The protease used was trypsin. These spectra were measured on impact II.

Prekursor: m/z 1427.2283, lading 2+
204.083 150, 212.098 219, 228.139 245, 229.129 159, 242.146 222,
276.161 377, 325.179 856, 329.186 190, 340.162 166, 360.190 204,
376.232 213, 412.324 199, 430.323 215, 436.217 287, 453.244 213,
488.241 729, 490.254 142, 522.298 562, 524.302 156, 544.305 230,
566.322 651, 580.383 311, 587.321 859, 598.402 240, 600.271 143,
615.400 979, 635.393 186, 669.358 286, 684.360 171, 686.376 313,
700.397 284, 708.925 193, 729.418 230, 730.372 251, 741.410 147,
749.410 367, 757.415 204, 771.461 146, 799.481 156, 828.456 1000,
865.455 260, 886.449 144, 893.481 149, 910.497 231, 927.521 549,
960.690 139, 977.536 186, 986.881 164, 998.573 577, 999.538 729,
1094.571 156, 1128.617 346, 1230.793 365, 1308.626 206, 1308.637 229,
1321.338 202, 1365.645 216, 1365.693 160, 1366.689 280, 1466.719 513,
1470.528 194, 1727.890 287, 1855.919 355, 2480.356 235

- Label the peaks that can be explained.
  y2 276.161
y4 522.298
y5 635.393
y8 977.536
y11 1308.637
y12 1365.645
y13 1466.719
y16 1855.919
b2 242.146
b4 453.244
b5 566.322
b7 828.456
b8 927.521
b9 998.573
b4-NH3 436.217
b8-NH3 910.497
QPN internal 340.162

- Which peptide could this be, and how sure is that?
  {"LQPNLYVVAELFTGSEDLDNIFVTR": "almost certain"}